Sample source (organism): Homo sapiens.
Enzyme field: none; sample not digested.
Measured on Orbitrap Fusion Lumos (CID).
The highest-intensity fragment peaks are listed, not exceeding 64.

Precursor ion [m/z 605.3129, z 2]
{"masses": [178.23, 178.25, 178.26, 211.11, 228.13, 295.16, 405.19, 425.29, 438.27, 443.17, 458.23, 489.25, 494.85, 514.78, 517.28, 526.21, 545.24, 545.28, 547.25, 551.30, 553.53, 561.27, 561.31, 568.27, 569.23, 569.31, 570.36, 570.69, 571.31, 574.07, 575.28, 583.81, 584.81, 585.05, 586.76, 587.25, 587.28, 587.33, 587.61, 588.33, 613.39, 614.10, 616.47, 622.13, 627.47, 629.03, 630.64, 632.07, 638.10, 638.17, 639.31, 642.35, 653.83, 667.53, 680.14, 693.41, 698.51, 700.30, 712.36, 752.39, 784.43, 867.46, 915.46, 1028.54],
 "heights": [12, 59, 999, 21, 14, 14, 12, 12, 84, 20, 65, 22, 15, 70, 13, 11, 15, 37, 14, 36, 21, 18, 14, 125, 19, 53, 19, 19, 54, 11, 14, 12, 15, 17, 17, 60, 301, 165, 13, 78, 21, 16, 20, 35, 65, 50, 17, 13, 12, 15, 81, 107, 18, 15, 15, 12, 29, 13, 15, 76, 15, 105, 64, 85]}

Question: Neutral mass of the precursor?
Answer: Take the m/z, subtract 1.00728, multiply what remains by 2, and you get 1208.611 Da.

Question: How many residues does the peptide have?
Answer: A total of 11 residues.

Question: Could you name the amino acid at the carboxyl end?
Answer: Y (tyrosine).

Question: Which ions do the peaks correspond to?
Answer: y2 295.16; y3 458.23; y4 571.31; y5 642.35; y8 867.46; b2 228.13; b6 568.27; b7 639.31; b8 752.39; b9 915.46; b10 1028.54; b2-NH3 211.11

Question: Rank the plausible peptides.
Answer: NLDPGAALYLY (confidence 0.99)

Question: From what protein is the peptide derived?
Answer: BarH-like 1 homeobox protein (BARHL1, Q9BZE3), residues 270 to 280.